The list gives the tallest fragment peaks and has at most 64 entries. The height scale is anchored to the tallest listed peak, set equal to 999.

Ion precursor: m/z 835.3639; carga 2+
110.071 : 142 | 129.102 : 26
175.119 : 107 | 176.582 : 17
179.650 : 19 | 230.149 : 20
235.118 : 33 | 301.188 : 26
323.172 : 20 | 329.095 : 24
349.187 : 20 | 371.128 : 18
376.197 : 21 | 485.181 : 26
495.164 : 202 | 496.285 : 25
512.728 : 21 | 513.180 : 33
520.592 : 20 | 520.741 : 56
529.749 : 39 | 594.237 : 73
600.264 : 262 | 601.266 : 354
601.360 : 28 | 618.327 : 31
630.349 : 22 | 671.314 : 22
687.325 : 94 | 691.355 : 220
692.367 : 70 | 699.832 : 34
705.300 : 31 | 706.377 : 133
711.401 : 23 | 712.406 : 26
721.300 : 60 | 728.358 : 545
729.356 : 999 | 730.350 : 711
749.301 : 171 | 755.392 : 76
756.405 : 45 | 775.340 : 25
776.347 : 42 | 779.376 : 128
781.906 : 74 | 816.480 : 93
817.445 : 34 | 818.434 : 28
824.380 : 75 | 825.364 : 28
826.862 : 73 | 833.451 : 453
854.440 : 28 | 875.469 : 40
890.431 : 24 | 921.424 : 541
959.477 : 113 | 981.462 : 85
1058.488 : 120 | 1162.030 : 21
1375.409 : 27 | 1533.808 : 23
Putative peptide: [-17.0265]-QC[+57.0215]GPSVHPHSSHSNR
Conf.: firm, 99%
Modified residues: cyclisation to pyroglutamate on the N-terminus and carbamidomethylation on C2; Share of listed intensity explained: 26%; Order not fixed by the main ion series: Q1-C2, P4-S5, S10-H12, S13-N14
Fragment matches: 921.42 = y8; 495.16 = b5-H2O; 749.30 = b7; 110.07 = imm(H); 1058.49 = y9; 175.12 = y1; 687.33 = y6; 824.38 = y7; 826.86 = precursor-NH3 2+; 594.24 = b6-H2O; 520.74 = y9-H2O 2+; 529.75 = y9 2+; 699.83 = y13 2+; 513.18 = b5; 485.18 = a5; 329.10 = b3; 671.31 = y12 2+; 376.20 = y3

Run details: Sample organism: Homo sapiens. The sample: run type: fraction series; strain: MHCC97H; material: cells; health: hepatocellular carcinoma; method: Q Exactive, data-dependent LC-MS/MS. Frag. method: HCD.